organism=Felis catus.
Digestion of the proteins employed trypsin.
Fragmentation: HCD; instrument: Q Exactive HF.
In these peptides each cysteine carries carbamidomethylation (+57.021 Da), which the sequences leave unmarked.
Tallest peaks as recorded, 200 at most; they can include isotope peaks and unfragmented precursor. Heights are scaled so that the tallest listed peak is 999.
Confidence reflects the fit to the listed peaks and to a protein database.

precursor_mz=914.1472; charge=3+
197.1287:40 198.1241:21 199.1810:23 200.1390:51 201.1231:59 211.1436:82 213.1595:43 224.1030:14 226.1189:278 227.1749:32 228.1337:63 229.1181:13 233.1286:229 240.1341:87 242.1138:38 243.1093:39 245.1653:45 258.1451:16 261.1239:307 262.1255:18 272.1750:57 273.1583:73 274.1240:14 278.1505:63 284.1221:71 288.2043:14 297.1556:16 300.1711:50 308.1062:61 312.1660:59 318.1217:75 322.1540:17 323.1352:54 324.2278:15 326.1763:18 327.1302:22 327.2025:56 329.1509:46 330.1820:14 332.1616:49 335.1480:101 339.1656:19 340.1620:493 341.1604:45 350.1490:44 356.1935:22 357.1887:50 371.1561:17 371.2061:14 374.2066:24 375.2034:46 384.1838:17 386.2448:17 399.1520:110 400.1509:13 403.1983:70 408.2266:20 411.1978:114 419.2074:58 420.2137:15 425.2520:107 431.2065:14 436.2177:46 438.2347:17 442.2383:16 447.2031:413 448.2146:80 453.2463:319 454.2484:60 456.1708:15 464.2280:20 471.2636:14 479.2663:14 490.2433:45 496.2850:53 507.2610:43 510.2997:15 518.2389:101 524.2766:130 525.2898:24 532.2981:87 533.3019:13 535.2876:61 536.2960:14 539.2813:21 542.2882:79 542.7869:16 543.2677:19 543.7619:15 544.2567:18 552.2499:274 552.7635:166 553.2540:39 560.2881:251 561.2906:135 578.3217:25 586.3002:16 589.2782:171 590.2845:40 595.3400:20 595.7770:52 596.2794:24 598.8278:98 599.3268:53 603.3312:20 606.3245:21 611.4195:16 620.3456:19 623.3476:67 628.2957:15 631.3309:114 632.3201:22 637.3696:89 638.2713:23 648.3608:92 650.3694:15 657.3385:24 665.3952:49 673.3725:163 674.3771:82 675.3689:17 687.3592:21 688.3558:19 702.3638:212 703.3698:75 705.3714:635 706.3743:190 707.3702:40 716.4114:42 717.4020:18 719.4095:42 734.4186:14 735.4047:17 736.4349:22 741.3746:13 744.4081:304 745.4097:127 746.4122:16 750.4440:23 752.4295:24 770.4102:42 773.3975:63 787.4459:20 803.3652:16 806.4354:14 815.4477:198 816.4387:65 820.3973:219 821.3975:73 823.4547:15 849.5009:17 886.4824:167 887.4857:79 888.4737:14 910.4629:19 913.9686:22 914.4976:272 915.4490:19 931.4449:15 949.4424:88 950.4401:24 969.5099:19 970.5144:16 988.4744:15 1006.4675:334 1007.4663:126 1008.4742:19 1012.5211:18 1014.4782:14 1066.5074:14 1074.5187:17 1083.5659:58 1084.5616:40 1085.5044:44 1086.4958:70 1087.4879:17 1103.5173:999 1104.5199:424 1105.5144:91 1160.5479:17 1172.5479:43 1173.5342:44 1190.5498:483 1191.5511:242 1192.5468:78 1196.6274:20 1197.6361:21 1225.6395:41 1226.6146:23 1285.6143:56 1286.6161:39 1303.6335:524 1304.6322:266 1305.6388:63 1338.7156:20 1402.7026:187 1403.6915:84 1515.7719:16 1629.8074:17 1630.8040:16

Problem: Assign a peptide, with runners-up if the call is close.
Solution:
* AAPYWILAPQNLVLSPGEDGSLICR: 0.99

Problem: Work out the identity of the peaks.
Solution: y10 = 1103.5173 | y6 = 705.3714 | y12 = 1303.6335 | internal PQN = 340.1620 | y11 = 1190.5498 | y10 isotope = 1104.5199 | internal PYW = 447.2031 | y9 = 1006.4675 | internal PQNL = 453.2463 | internal PY = 261.1239 | internal PYWILA = 744.4081 | internal PQ = 226.1189 | y12 isotope = 1304.6322 | internal PYWI = 560.2881 | y11 isotope = 1191.5511 | internal PY-CO = 233.1286 | y7 = 820.3973 | b6 = 702.3638 | b7 = 815.4477 | y6 isotope = 706.3743 | y13 = 1402.7026 | b5 = 589.2782 | b8 = 886.4824 | internal PYWIL = 673.3725 | internal PYWI isotope = 561.2906 | internal PYWILA isotope = 745.4097 | y9 isotope = 1007.4663 | y5-NH3 = 631.3309 | internal APQN = 411.1978 | internal PGED = 399.1520 | internal APYW = 518.2389 | y2 = 335.1480 | y10 2nd isotope = 1105.5144 | y8 = 949.4424 | b3 = 240.1341 | internal PYWIL isotope = 674.3771 | b8 isotope = 887.4857 | y11 2nd isotope = 1192.5468 | y2-NH3 = 318.1217 | b6 isotope = 703.3698 | y7 isotope = 821.3975 | internal PGE = 284.1221 | b4 = 403.1983 | y10-NH3 = 1086.4958 | internal NL = 228.1337 | y12 2nd isotope = 1305.6388 | internal PQNL isotope = 454.2484 | internal LS = 201.1231 | internal WI-CO = 272.1750 | internal NLV = 327.2025 | y12-H2O = 1285.6143 | y11 2+ = 595.7770 | internal NL-CO = 200.1390 | internal WI = 300.1711 | internal PQNLVL = 665.3952 | internal APY = 332.1616 | a4 = 375.2034 | y10-H2O = 1085.5044 | internal YW = 350.1490 | y11-NH3 = 1173.5342 | y11-H2O = 1172.5479 | internal LV = 213.1595 | b11 = 1225.6395 | b5 isotope = 590.2845 | y12-H2O isotope = 1286.6161 | internal QN = 243.1093 | internal SPG = 242.1138 | internal IL = 227.1749 | y11 2+ isotope = 596.2794 | y8 isotope = 950.4401 | internal IL-CO = 199.1810 | internal QNL = 356.1935 | y6-H2O = 687.3592 | internal PQ-CO = 198.1241 | a11 = 1197.6361 | b12 = 1338.7156 | y9 2nd isotope = 1008.4742 | internal PY isotope = 262.1255 | internal SPGE = 371.1561 | internal YW-CO = 322.1540 | y7-NH3 = 803.3652 | internal APQ = 297.1556 | internal PYWILA 2nd isotope = 746.4122 | internal GSL = 258.1451 | y14 = 1515.7719 | internal PGEDG = 456.1708 | internal IC = 274.1240 | internal SPG-H2O = 224.1030 | y3-NH3 = 431.2065

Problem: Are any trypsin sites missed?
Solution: There are none.

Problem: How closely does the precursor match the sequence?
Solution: Calculation gives m/z 914.1424, hence an error of +5.2 ppm.

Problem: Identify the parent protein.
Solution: Neuronal cell adhesion molecule (NRCAM, A0ABI7X4R3), residues 359 to 383.